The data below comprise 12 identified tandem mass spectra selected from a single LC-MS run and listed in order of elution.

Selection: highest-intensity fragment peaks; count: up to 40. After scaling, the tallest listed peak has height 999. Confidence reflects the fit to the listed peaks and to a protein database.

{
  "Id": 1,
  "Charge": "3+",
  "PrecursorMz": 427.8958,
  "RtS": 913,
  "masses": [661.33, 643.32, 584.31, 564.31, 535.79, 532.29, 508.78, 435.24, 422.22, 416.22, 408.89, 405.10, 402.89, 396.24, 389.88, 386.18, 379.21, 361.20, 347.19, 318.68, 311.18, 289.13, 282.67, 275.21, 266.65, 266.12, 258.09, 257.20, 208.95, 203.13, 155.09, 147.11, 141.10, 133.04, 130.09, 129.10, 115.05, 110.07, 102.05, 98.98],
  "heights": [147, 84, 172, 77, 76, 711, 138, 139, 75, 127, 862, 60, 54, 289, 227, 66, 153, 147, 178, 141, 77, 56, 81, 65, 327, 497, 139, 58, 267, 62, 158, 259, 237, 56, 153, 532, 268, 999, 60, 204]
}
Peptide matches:
1. HQIK(+114.04)EPC(+57.02)KK | 0.99
Calculated mass: 1280.6659 Da | Mass error: -0.3 ppm
Peak identities: 102.05 imm E; 110.07 imm H; 129.10 y1-H2O; 130.09 y1-NH3; 133.04 imm C(cam); 147.11 y1; 257.20 y2-H2O; 258.09 internal PC(+57.02); 266.12 b2; 266.65 y4++; 275.21 y2; 289.13 internal C(+57.02)K; 311.18 b4++; 361.20 b3-H2O; 379.21 b3; 386.18 internal PC(+57.02)K; 422.22 parent-NH3+++; 435.24 y3; 508.78 y7++; 532.29 y4; 643.32 y5-H2O; 661.33 y5

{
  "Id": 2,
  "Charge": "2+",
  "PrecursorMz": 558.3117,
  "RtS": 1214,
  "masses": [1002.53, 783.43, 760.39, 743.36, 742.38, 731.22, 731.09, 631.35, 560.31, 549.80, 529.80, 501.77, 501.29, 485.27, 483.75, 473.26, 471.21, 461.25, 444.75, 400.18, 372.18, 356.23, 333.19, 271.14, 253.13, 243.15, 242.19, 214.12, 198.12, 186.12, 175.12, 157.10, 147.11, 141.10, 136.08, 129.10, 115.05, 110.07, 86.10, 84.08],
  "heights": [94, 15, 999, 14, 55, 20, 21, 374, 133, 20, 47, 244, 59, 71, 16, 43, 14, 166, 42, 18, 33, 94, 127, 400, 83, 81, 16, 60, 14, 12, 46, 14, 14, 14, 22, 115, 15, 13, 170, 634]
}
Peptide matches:
1. LK(+114.04)EAVQGTR | 0.99
Calculated mass: 1114.6095 Da | Mass error: -0.6 ppm
Peak identities: 86.10 imm L/I; 175.12 y1; 333.19 y3; 356.23 b2; 372.18 y7-NH3++; 461.25 y4; 485.27 b3; 501.77 y8++; 549.80 parent-NH3++; 560.31 y5; 631.35 y6; 742.38 y7-H2O; 743.36 y7-NH3; 760.39 y7; 783.43 b6; 1002.53 y8

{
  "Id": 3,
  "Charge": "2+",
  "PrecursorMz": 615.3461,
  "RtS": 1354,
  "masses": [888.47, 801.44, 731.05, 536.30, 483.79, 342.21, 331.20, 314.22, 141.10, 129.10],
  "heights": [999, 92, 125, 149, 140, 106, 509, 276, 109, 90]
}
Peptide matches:
1. K(+114.04)VSITQQPSK | 0.90
Calculated mass: 1228.6775 Da | Mass error: +0.1 ppm
Peak identities: 129.10 y1-H2O; 314.22 a2; 331.20 y3; 342.21 b2; 801.44 y7; 888.47 y8

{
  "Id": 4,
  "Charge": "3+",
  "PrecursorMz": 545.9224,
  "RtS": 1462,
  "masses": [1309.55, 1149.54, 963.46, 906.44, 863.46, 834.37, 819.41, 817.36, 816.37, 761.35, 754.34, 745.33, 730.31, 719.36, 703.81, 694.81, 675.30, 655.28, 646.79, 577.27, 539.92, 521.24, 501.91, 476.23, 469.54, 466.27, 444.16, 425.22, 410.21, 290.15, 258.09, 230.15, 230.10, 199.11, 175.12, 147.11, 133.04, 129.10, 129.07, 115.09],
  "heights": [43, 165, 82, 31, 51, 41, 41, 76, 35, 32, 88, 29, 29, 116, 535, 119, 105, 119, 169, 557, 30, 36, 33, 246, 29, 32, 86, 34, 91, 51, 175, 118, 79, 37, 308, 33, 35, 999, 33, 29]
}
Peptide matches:
1. KTPC(+57.02)GEGSK(+114.04)TWDR | 0.99
Calculated mass: 1634.7471 Da | Mass error: -1.1 ppm
Peak identities: 133.04 imm C(cam); 175.12 y1; 199.11 internal TP; 230.10 internal PC(+57.02)-CO; 230.15 b2; 258.09 internal PC(+57.02); 290.15 y2; 410.21 y5++; 444.16 internal PC(+57.02)GE; 469.54 y11+++; 476.23 y3; 521.24 b9-H2O++; 539.92 parent-H2O+++; 577.27 y4; 655.28 y10++; 694.81 y11-H2O++; 703.81 y11++; 730.31 b7; 745.33 y12-H2O++; 754.34 y12++; 819.41 y5; 906.44 y6; 963.46 y7; 1309.55 y10

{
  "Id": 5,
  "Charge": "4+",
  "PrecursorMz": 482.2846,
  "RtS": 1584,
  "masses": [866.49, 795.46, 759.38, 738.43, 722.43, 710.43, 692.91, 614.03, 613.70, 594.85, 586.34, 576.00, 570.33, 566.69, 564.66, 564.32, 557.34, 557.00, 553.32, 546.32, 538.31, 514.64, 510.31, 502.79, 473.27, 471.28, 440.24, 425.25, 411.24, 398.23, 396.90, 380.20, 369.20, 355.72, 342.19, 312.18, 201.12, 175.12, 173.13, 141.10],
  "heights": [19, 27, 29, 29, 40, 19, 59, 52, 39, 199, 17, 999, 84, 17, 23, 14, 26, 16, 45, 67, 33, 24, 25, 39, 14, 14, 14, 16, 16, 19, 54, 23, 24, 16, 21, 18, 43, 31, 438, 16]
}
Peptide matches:
1. SIGQRPVPGVGRPKPQPR | 0.90
Calculated mass: 1925.1071 Da | Mass error: +1.1 ppm
Peak identities: 173.13 a2; 175.12 y1; 201.12 b2; 342.19 internal GQR; 396.90 y11+++; 546.32 y10++; 557.00 y15+++; 564.32 internal PGVGRP; 576.00 y16+++; 586.34 y11-NH3++; 594.85 y11++; 613.70 y17+++; 614.03 y17+++ iso1; 692.91 y13++; 710.43 a7; 722.43 y6; 738.43 b7

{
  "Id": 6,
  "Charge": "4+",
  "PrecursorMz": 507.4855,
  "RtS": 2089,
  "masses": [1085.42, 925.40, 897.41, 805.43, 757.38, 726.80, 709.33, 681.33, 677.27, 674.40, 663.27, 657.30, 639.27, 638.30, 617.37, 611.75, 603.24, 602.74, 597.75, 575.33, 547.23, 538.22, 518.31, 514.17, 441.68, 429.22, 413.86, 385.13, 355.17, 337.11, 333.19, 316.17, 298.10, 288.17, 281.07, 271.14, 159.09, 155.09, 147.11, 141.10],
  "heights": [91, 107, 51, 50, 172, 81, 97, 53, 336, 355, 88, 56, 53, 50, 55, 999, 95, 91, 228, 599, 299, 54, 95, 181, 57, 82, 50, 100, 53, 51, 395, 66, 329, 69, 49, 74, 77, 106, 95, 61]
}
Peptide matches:
1. HC(+57.02)SEPDRPNEMVK(+114.04)WK | 0.99
Calculated mass: 2025.9149 Da | Mass error: -1.0 ppm
Peak identities: 147.11 y1; 159.09 imm W; 288.17 y3++; 298.10 b2; 316.17 y2-NH3; 333.19 y2; 385.13 b3; 429.22 internal K(+114.04)W; 441.68 b7++; 514.17 b4; 538.22 b9-H2O++; 547.23 b9++; 575.33 y3; 602.74 b10-H2O++; 603.24 b10-NH3++; 611.75 b10++; 674.40 y4; 677.27 b11++; 726.80 b12++; 757.38 y11++; 805.43 y5

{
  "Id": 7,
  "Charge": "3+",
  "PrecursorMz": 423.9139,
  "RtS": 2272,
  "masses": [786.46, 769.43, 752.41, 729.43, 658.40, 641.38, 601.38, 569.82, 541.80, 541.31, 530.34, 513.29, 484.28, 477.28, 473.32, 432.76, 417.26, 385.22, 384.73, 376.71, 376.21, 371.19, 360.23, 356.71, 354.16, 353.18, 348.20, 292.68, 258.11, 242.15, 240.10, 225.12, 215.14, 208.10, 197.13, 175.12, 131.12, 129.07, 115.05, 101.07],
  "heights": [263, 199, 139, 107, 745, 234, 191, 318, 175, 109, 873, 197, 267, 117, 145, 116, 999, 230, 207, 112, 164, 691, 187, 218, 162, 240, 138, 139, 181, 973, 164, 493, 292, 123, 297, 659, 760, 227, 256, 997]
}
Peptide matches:
1. LQELQQLK(+114.04)R | 0.99
Calculated mass: 1268.7201 Da | Mass error: -0.2 ppm
Peak identities: 101.07 imm Q; 175.12 y1; 225.12 b2-NH3; 240.10 internal QE-H2O; 242.15 b2; 258.11 internal QE; 353.18 b3-H2O; 354.16 b3-NH3; 371.19 b3; 385.22 y5-NH3++; 417.26 y2; 484.28 b4; 530.34 y3; 569.82 y8-H2O++; 641.38 y4-NH3; 658.40 y4; 769.43 y5-NH3; 786.46 y5

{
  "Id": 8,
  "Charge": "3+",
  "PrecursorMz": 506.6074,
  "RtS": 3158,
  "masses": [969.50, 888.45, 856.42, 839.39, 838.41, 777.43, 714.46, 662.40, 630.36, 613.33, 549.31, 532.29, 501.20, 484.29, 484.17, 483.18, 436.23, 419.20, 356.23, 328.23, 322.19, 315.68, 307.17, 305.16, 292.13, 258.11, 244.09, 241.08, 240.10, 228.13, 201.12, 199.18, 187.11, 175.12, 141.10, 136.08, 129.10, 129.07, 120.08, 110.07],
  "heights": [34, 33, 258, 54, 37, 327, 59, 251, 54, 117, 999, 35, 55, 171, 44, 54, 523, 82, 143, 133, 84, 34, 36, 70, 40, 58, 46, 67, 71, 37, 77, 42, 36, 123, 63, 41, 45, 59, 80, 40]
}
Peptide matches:
1. K(+114.04)IQEQDIINFR | 0.99
Calculated mass: 1516.7998 Da | Mass error: +0.4 ppm
Peak identities: 120.08 imm F; 175.12 y1; 228.13 internal IN; 240.10 internal QE-H2O; 244.09 internal QD; 258.11 internal QE; 305.16 y2-NH3; 307.17 b4++; 322.19 y2; 328.23 a2; 356.23 b2; 419.20 y3-NH3; 436.23 y3; 484.29 b3; 501.20 internal QEQD; 532.29 y4-NH3; 549.31 y4; 613.33 b4; 662.40 y5; 777.43 y6; 838.41 b6-H2O; 839.39 b6-NH3; 856.42 b6; 888.45 y7-NH3; 969.50 b7

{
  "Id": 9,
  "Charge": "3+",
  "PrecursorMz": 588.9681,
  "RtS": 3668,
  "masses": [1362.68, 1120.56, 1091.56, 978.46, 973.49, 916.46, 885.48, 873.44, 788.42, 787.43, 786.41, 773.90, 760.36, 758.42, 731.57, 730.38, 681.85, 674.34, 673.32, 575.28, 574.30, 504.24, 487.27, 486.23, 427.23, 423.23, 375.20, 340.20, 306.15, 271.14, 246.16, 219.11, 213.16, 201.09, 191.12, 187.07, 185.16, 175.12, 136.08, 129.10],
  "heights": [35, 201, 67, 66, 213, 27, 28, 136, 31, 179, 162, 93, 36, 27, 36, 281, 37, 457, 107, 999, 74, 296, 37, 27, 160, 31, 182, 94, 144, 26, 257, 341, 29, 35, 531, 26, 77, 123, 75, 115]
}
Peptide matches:
1. AFSPK(+114.04)FGELVAEEAR | 0.99
Calculated mass: 1763.8842 Da | Mass error: -1.0 ppm
Peak identities: 175.12 y1; 185.16 internal LV-CO; 187.07 internal GE; 191.12 a2; 201.09 internal AE; 213.16 internal LV; 219.11 b2; 246.16 y2; 306.15 b3; 340.20 internal PK(+114.04); 375.20 y3; 427.23 internal SPK(+114.04); 486.23 y4-H2O; 487.27 internal PK(+114.04)F; 504.24 y4; 574.30 internal FSPK(+114.04); 575.28 y5; 673.32 internal PK(+114.04)FGE; 674.34 y6; 681.85 y11++; 730.38 y12++; 760.36 b13++; 773.90 y13++; 786.41 internal PK(+114.04)FGEL; 787.43 y7; 916.46 y8; 973.49 y9; 978.46 b8; 1091.56 b9; 1120.56 y10; 1362.68 y11

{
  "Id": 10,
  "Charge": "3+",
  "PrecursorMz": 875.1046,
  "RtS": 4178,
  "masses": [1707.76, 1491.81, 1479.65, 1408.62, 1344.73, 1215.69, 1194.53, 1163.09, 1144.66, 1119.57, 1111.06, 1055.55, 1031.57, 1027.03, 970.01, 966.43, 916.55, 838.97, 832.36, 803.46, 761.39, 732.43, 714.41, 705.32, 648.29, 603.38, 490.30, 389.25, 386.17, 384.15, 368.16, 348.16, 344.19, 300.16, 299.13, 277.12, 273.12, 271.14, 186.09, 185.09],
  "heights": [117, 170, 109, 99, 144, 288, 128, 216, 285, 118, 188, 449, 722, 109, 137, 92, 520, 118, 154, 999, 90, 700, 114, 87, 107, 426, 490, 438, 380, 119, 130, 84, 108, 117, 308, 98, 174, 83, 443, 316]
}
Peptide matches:
1. (+42.01)-AANSQGNFDGKFEALDLAELTK(+114.04)K | 0.99
Calculated mass: 2622.2926 Da | Mass error: -0.2 ppm
Peak identities: 185.09 b2; 186.09 internal AN; 271.14 a3; 273.12 internal ANS; 277.12 internal FE; 299.13 b3; 344.19 internal TK(+114.04); 348.16 internal FEA; 368.16 b4-H2O; 386.17 b4; 389.25 y2; 490.30 y3; 603.38 y4; 714.41 y5-H2O; 732.43 y5; 803.46 y6; 832.36 b8; 838.97 y14++; 916.55 y7; 970.01 y16++; 1027.03 y17++; 1031.57 y8; 1055.55 y18++; 1111.06 y19-NH3++; 1119.57 y19++; 1144.66 y9; 1163.09 y20++; 1215.69 y10; 1344.73 y11; 1408.62 b13; 1479.65 b14; 1491.81 y12; 1707.76 b16

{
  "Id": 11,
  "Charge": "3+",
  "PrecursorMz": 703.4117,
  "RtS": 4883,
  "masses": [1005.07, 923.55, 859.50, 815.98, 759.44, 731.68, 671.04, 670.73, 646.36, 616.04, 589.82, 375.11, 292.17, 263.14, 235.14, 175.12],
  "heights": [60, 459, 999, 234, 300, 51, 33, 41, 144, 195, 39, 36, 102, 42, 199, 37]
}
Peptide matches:
1. VYKSLLLLAYLIRNGSER | 0.90
Calculated mass: 2107.2154 Da | Mass error: -1.0 ppm
Peak identities: 175.12 y1; 235.14 a2; 263.14 b2; 292.17 internal YK; 589.82 y10++; 616.04 y16+++; 646.36 y11++; 759.44 y13++; 815.98 y14++; 859.50 y15++; 923.55 y16++; 1005.07 y17++

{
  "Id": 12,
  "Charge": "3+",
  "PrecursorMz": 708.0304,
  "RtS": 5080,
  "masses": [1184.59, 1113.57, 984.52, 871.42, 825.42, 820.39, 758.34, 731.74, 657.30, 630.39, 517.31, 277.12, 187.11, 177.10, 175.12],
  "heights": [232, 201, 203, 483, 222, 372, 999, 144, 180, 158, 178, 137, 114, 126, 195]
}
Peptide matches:
1. (-17.03)-QEK(+114.04)ALSAIAELLTSEHER | 0.90
Calculated mass: 2121.0702 Da | Mass error: -0.4 ppm
Peak identities: 175.12 y1; 277.12 y4-NH3++; 657.30 y5; 758.34 y6; 825.42 b7; 871.42 y7; 984.52 y8; 1113.57 y9; 1184.59 y10

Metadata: Sample organism: Mus musculus. The study profiles protein ubiquitination in mouse macrophages polarized by different stimuli. Macrophages treated with PBS (control), LPS (pro-inflammatory) or IL-4 (alternative stimulation) were subjected to ubiquitin-remnant (K-ε-GG) peptide enrichment and label-free LC-MS/MS, one run per condition. Sample details: material: macrophages; treatment: lipopolysaccharide; extract: K-ε-GG ubiquitin remnant peptide enrichment. Protease: trypsin. Mass spectrometer Q Exactive, fragmentation HCD.